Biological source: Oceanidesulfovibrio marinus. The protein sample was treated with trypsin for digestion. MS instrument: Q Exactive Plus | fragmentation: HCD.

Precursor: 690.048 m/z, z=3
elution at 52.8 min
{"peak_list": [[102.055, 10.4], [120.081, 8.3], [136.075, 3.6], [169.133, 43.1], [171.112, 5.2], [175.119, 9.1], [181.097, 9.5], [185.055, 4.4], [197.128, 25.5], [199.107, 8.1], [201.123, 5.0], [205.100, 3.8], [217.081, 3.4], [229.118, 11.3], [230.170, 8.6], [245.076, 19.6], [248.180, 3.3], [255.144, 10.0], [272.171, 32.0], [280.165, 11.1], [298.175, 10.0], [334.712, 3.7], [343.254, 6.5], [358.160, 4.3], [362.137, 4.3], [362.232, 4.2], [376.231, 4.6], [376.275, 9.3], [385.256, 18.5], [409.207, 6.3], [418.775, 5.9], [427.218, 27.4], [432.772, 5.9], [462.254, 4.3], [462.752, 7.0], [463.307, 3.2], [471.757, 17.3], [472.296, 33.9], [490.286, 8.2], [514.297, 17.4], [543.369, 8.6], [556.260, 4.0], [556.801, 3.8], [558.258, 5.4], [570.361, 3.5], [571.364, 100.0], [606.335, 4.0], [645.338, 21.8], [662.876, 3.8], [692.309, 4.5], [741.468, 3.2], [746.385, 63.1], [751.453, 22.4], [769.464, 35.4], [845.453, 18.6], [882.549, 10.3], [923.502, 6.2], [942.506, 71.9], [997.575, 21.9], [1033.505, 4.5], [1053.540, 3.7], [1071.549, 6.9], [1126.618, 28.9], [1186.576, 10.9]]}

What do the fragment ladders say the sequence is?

With m/z 690.048 and charge 3+, the precursor has a neutral mass of 2067.122 Da.

The y series goes from the C-terminus, and its starting value is water plus a proton (19.018):
y1 175.119: +156.101 = R
y2 272.171: +97.052 = P
y3 385.256: +113.085 = L/I
y4 514.297: +129.041 = E
y5 645.338: +131.041 = M
y6 746.385: +101.047 = T
y7 845.453: +99.068 = V
y8 942.506: +97.053 = P
y9 1071.549: +129.043 = E
y10 1186.576: +115.027 = D
Mass difference, last y ion to MH+: 881.55 = a gap, left open

b ions read from the N-terminal end; the starting point is a proton (1.007):
b1 343.254: +342.247 = L/I with the terminal +229.16
b2 472.296: +129.042 = E
b3 571.364: +99.068 = V
b5 769.464: +198.100 = a gap that fits P + T (order open)
b6 882.549: +113.085 = L/I
b7 997.575: +115.026 = D
b8 1126.618: +129.043 = E

Sequence with mass gaps: (+229.16)-LEV<198.100>LDEPVTMELPR. Mass does not tell L from I, so L stands for either.

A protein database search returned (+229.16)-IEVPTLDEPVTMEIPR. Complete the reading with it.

The gap of 198.100 is PT, calculated 198.100.
The peptide's calculated mass is 2067.112 Da.

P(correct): 0.99
Peaks accounted for: immonium E = 102.06, internal VP-CO = 169.13, internal PT-CO = 171.11, y1 = 175.12, internal PT-H2O = 181.10, internal VP = 197.13, internal PT = 199.11, internal VT = 201.12, internal DE-CO = 217.08, internal EV = 229.12, cleaved tag = 230.17, internal DE = 245.08, y2-NH3 = 255.14, y2 = 272.17, internal VPT-H2O = 280.17, internal VPT = 298.18, b1 = 343.25, internal LDE = 358.16, internal TME = 362.14, y3 = 385.26, internal EVPT = 427.22, y8-H2O(2+) = 462.75, y8(2+) = 471.76, b2 = 472.30, y4 = 514.30, a3 = 543.37, internal PTLDE = 556.26, internal PVTME = 558.26, b3 = 571.36, y5 = 645.34, a5 = 741.47, y6 = 746.39, b5-H2O = 751.45, b5 = 769.46, y7 = 845.45, b6 = 882.55, y8 = 942.51, b7 = 997.58, y9-H2O = 1053.54, y9 = 1071.55, b8 = 1126.62, y10 = 1186.58